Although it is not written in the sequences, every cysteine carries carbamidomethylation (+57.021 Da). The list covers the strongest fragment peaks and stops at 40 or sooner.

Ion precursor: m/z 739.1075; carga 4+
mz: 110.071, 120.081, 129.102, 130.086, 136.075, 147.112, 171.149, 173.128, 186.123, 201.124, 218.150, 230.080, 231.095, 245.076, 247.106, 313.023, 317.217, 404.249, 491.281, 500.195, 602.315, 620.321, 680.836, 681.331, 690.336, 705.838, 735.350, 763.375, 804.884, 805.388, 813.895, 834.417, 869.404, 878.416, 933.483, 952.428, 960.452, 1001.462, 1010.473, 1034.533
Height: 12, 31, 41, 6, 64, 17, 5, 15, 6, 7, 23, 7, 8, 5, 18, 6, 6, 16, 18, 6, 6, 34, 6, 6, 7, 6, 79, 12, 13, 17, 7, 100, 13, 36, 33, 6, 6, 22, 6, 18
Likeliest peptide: (ac)-GKPVHHFMNTSTFTEYTVVDESSVAK
Confidence in the match: 0.90
Modified residues: acetylation on the N-terminus
Precursor mass error: +1.5 ppm
Bonds covered: 10 of 25
Organism: Homo sapiens
Measured neutral mass: 2952.401 Da
Stretches of unproven order: G1-Y16
Matched peaks:
immonium H: 110.071
immonium F: 120.081
y1-18: 129.102
y1-17: 130.086
immonium Y: 136.075
y1: 147.112
y2-17: 201.124
y2: 218.150
internal TE: 231.095
internal DE: 245.076
y3: 317.217
y4: 404.249
y5: 491.281
y6-18: 602.315
y6: 620.321
y13-17^2: 705.838
y7: 735.350
y8: 834.417
y9: 933.483
y10: 1034.533

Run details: Sampled organism(s): Homo sapiens. Proteins were proteolysed with trypsin. Fragmentation type: HCD.